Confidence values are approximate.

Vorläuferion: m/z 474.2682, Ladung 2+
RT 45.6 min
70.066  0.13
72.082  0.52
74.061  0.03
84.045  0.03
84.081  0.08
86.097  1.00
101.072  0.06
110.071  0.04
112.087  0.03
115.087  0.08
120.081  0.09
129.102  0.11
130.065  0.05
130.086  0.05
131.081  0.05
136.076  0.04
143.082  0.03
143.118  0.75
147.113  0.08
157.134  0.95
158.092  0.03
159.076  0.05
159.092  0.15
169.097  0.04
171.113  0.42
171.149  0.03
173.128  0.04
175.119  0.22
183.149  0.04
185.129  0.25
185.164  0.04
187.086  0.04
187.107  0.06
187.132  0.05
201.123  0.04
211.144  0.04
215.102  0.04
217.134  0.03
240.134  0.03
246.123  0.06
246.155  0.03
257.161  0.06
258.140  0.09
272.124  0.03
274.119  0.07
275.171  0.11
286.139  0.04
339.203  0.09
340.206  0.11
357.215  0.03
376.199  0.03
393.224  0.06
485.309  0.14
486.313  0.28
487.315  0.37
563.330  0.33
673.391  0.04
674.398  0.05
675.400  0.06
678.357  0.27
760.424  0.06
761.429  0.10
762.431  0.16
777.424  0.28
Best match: AVVDGLFAR [99%]
Modifications: none
Precursor error: -1.9 ppm
Intensity explained: 48%
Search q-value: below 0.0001
Protein: Uncharacterized protein (FRAAL5572, Q0REA5)
Precursor neutral mass: 946.522 Da
Stretches of unproven order: A1-V2, G5-L6
Fragment matches: 72.082: imm(V), 86.097: imm(L/I), 112.087: imm(R-NH3), 120.081: imm(F), 143.118: a2, 158.092: y1-NH3, 171.113: b2, 175.119: y1, 187.107: VD-CO internal, 215.102: VD internal, 246.155: y2, 272.124: VDG internal, 286.139: DGL internal, 376.199: y3-NH3, 393.224: y3, 563.330: y5, 678.357: y6, 777.424: y7

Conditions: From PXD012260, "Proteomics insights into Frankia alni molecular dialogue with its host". The sample was sourced from Frankia alni ACN14a. Experimental condition: strain: ACN14a. Cleavage enzyme: trypsin. MS used: Q Exactive.